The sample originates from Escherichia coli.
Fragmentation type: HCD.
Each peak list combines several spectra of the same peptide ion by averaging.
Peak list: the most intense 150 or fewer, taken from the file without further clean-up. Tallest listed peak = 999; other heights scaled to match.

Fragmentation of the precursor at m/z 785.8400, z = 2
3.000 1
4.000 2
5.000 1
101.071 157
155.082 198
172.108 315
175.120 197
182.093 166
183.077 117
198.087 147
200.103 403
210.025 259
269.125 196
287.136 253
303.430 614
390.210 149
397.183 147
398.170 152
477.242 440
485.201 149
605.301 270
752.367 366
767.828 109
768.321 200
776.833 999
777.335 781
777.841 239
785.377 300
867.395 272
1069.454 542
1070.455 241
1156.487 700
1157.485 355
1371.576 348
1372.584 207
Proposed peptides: {"QASQSSDDFQSSQR": "99%"}
PTMs: none | Calculated monoisotopic mass: 1569.6655 Da | Share of listed intensity explained: 82% | Order taken from the database: Q1-A2, S6-D7, S12-Q13
Ions assigned: a1 at 101.071 | a2 at 172.108 | y1 at 175.120 | b2-H2O at 182.093 | b2-NH3 at 183.077 | b2 at 200.103 | b3-H2O at 269.125 | b3 at 287.136 | y3 at 390.210 | b4-H2O at 397.183 | b4-NH3 at 398.170 | y4 at 477.242 | b5-NH3 at 485.201 | y5 at 605.301 | y6 at 752.367 | prec-H2O 2+ at 776.833 | prec-H2O 2+ isotope at 777.335 | prec-H2O 2+ 2nd isotope at 777.841 | y7 at 867.395 | y9 at 1069.454 | y9 isotope at 1070.455 | y10 at 1156.487 | y10 isotope at 1157.485 | y12 at 1371.576 | y12 isotope at 1372.584